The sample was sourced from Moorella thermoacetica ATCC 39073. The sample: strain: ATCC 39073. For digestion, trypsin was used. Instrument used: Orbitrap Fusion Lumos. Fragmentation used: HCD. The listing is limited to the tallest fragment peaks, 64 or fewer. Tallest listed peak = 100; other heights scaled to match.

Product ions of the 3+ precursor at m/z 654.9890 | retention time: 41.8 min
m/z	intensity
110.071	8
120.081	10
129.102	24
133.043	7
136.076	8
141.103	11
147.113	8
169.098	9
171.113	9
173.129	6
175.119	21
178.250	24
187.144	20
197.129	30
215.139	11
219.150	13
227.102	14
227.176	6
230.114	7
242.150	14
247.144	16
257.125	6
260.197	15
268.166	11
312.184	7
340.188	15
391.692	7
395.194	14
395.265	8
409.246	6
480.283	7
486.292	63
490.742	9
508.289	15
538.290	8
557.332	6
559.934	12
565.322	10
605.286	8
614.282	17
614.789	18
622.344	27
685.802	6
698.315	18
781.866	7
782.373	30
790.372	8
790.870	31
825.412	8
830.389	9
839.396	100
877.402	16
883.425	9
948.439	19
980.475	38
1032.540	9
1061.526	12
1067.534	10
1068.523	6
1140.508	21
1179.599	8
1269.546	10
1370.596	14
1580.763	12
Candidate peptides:
  ITAPPLTEC[+57.0215]PTC[+57.0215]GGPVHR (99%)
Modifications: carbamidomethylation on C9 and carbamidomethylation on C12
Chemical formula: C83H135N25O26S2
Share of listed intensity explained: 52%
Precursor neutral mass: 1961.945 Da
Fragment annotation: imm. H = 110.07, imm. C(cam) = 133.04, internal AP-CO = 141.10, internal AP = 169.10, y1 = 175.12, a2 = 187.14, b2-H2O = 197.13, b2 = 215.14, b3-H2O = 268.17, y7^2 = 391.69, internal PPLT = 409.25, b5 = 480.28, y9^2 = 490.74, internal PPLTE = 538.29, y15^3 = 559.93, y5 = 565.32, y6 = 622.34, y12^2 = 685.80, internal PPLTEC[+57.0215] = 698.32, y14-H2O^2 = 781.87, y7 = 782.37, y14^2 = 790.87, y15-H2O^2 = 830.39, y15^2 = 839.40, y8 = 883.43, y9 = 980.48, y10 = 1140.51, y11 = 1269.55, y12 = 1370.60
Further peaks fit a co-eluting peptide: VFIASTDAAAGER [z=2] - b2 = 247.14, y8 = 790.37, y9 = 877.40, y10 = 948.44, y11 = 1061.53